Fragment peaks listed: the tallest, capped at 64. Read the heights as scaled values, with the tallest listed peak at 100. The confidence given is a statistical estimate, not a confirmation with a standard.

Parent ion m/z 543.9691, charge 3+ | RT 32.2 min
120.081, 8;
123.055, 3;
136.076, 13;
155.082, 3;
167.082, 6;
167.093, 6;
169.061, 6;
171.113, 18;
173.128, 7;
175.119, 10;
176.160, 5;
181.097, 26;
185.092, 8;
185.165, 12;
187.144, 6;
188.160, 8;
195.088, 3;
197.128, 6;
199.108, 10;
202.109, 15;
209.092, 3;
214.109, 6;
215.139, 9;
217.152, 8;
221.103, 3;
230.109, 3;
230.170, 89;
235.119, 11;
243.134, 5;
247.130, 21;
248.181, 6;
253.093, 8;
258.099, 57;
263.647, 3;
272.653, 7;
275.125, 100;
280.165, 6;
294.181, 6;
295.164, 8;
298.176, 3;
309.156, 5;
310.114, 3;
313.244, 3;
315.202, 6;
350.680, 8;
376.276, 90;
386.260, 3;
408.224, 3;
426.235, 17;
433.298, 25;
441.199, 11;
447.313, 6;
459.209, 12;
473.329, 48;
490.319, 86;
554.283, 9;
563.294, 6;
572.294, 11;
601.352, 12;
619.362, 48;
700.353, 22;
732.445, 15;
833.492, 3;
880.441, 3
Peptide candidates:
* HHPSIQPTLEGGK[+229.1629] | very high, 99%
Formula: C69[13C]4H117N20[15N]O21 | Calculated mass: 1628.8837 Da | Mass error: +1.1 ppm | Share of listed intensity explained: 72% | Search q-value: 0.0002 | Protein: Electron transfer flavoprotein-ubiquinone oxidoreductase, mitochondrial (Etfdh, Q921G7) | Position in protein: 344-356 | Neutral mass: 1628.885 Da
Fragment annotation:
- 167.082: int PS-H2O
- 171.113: int PT-CO
- 181.097: int PT-H2O
- 185.092: int PS
- 187.144: int TL-CO
- 197.128: int TL-H2O
- 199.108: int PT
- 215.139: int TL
- 217.152: y2 2+
- 221.103: b4-H2O 2+
- 230.109: b4 2+
- 230.170: cleaved tag
- 235.119: int HP
- 243.134: int LE
- 247.130: a2
- 275.125: b2
- 280.165: int PSI-H2O
- 298.176: int PSI
- 350.680: b6 2+
- 376.276: y1
- 426.235: int PSIQ
- 433.298: y2
- 441.199: b4-H2O
- 459.209: b4
- 490.319: y3
- 554.283: b5-H2O
- 572.294: b5
- 601.352: y4-H2O
- 619.362: y4
- 700.353: b6
- 732.445: y5
- 833.492: y6
- 880.441: b8-H2O

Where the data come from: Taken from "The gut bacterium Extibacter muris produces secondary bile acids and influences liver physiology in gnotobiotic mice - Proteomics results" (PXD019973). Derived from Mus musculus. Conditions of this sample: material: liver. The digesting enzyme was trypsin. The instrument used was Q Exactive HF.